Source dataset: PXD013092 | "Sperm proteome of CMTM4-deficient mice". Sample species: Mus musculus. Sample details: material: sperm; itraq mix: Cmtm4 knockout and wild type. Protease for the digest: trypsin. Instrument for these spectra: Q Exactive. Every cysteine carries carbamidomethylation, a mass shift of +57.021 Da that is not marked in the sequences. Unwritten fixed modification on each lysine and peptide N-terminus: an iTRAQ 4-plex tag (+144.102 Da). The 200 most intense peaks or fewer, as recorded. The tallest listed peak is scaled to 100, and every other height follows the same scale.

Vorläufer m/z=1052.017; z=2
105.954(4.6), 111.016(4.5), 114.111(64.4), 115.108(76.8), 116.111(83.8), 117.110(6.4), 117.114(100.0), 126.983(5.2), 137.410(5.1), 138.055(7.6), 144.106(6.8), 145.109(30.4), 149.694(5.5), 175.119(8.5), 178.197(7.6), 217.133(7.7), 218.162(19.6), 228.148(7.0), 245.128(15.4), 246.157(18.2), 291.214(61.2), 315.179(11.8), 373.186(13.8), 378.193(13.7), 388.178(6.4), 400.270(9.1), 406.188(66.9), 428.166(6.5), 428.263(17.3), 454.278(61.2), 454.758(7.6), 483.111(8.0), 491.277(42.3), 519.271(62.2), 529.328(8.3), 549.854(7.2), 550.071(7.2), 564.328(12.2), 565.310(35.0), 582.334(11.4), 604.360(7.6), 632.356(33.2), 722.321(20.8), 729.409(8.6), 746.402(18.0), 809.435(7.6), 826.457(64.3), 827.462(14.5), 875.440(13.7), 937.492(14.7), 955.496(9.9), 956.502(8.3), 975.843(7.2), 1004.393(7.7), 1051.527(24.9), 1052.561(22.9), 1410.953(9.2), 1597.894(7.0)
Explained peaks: y1 at 291.214 | y2 at 454.278 | y3 at 582.334 | y4 at 729.409 | y5 at 826.457 | y6 at 955.496 | b1 at 246.157 | b2 at 406.188 | b3 at 519.271 | b4 at 632.356 | b5 at 746.402 | b6 at 875.440 | y3-H2O at 564.328 | y3-NH3 at 565.310 | y5-NH3 at 809.435 | y6-H2O at 937.492 | b2-H2O at 388.178 | a1 at 218.162 | a2 at 378.193 | a3 at 491.277 | a4 at 604.360 | internal PF-CO at 217.133 | internal PF at 245.128 | internal PFQ at 373.186 | cleaved tag at 145.109 | tag reporter at 114.111 | tag reporter at 115.108 | tag reporter at 116.111 | tag reporter at 117.110 | tag reporter at 117.114 | y5 M+1 at 827.462 | y6 M+1 at 956.502
Top hit: TCLLNETGDEPFQYK 99%
PTMs: only the fixed ones
Calculated mass: 2102.0234 Da
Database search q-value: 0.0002